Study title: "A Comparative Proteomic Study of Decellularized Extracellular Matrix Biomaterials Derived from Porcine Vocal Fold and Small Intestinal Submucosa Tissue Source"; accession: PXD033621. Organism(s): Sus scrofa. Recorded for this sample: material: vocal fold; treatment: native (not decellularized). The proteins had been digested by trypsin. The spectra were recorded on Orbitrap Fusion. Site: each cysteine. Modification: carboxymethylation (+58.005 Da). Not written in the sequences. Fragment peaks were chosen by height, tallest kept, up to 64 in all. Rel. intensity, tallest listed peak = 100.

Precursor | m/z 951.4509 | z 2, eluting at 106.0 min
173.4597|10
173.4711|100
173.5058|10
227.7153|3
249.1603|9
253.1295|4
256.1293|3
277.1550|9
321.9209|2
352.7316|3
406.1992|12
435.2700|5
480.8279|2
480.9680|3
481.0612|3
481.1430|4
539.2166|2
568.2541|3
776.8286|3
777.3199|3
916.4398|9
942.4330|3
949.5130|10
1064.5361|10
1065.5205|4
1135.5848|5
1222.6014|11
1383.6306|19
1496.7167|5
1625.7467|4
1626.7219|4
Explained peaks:
435.27 → y3 +FLR
949.51 → y8
1064.54 → y9 +D
1135.58 → y10 +A
1222.60 → y11 +S
1383.63 → y12 +C
1496.72 → y13 +I
1625.75 → y14 +E
277.16 → b2 +YL
406.20 → b3 +E
249.16 → a2
942.43 → precursor-H2O^2
What it could be:
* YLEICSADGQDTLFLR | firm, 99%
Mods: only the fixed ones; Monoisotopic mass: 1900.8877 Da; Precursor error: -0.2 ppm; Matched intensity: 37%; Backbone bonds with an ion: 8 of 15; Neutral mass: 1900.887 Da; Stretches of unproven order: Y1-L2, G9-L13, F14-R16